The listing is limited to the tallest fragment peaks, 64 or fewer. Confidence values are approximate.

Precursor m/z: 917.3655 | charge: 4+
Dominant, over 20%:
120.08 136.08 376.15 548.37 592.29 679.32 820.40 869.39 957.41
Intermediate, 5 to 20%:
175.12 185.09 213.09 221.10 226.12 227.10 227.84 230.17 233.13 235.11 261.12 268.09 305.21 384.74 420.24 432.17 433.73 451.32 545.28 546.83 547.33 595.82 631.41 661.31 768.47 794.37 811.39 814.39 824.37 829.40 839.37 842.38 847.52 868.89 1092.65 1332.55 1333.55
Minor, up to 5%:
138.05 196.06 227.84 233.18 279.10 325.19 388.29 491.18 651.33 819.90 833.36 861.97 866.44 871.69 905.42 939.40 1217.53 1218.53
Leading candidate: [TMTpro]-DGDSYDPYDFS[Phospho]DT[Phospho]EEEM[Oxidation]PQVHT[Phospho]PK[TMTpro] (0.90)
Chemical formula: C136[13C]14H221N30[15N]4O64P3S
Theoretical neutral mass: 3665.4369 Da
Mass error: -1.1 ppm
Bonds covered: 11 of 23
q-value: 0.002
Neutral mass: 3665.433 Da
Order not fixed by the main ion series: G2-D3, P7-Y8, F10-M17, P18-V20, H21-T22
Peak labels: 451.32 is y1, 548.37 is y2, 866.44 is y4, 433.73 is y4²⁺, 595.82 is y7²⁺, 420.24 is b1, 592.29 is b3, 679.32 is b4, 842.38 is b5, 957.41 is b6, 1217.53 is b8, 1332.55 is b9, 631.41 is y3-H3PO4, 768.47 is y4-H3PO4, 384.74 is y4-H3PO4²⁺, 1092.65 is y7-H3PO4, 546.83 is y7-H3PO4²⁺, 661.31 is b4-H2O, 824.37 is b5-H2O, 939.40 is b6-H2O, 651.33 is a4, 814.39 is a5, 185.09 is int(DP-CO), 213.09 is int(DP), 226.12 is int(PQ), 233.13 is int(PY-CO), 261.12 is int(PY), 279.10 is int(YD), 325.19 is int(PQV), 376.15 is int(YDP), 491.18 is int(DPYD), 120.08 is imm F, 136.08 is imm Y, 305.21 is tag ion, 547.33 is y7-H3PO4²⁺ 13C, 1218.53 is b8 13C

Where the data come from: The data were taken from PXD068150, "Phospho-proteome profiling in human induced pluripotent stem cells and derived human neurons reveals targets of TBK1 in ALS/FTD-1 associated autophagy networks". The sample is from Homo sapiens. enzyme=trypsin. Note that fragmentation was by HCD.